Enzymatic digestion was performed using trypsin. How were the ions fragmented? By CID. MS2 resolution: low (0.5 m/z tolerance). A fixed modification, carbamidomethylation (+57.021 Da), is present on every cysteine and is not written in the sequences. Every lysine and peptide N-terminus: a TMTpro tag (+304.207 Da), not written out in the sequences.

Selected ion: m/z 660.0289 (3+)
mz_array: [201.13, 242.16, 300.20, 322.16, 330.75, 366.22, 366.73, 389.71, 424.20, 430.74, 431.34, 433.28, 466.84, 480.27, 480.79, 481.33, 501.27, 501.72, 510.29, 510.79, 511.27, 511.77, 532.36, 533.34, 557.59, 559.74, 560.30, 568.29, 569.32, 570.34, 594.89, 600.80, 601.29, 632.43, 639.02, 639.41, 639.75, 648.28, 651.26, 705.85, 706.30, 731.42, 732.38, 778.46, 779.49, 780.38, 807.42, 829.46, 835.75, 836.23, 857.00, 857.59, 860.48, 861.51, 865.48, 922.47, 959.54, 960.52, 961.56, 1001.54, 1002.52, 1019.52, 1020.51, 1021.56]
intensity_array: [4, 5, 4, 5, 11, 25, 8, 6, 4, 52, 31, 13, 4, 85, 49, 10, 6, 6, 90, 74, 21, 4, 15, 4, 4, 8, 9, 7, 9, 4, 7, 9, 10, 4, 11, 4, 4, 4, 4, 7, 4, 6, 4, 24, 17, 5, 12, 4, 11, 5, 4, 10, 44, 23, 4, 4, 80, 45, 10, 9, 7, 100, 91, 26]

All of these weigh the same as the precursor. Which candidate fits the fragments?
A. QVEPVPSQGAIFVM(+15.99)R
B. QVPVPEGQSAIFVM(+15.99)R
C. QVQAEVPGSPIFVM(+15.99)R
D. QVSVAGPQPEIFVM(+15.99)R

C fits best.

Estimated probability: 0.99
Ion assignments: 1019.52 -> y9 | 510.29 -> y9^2 | 480.27 -> b6^2 | 959.54 -> b6 | 430.74 -> b5^2 | 960.52 -> b6 isotope | 860.48 -> b5 | 366.22 -> b4^2 | 778.46 -> y6 | 861.51 -> b5 isotope | 532.36 -> b2 | 433.28 -> b1 or y7^2 | 330.75 -> b3^2 | 601.29 -> b9^2 | 560.30 -> y10^2 | 1001.54 -> y9-H2O | 705.85 -> b11^2 | 568.29 -> y4 | 731.42 -> b4 | 501.27 -> y9-H2O^2 | 389.71 -> y6^2 | 322.16 -> y2 | 922.47 -> y8 | 865.48 -> y7 | 632.43 -> a3 | 732.38 -> b4 isotope | 533.34 -> b2 isotope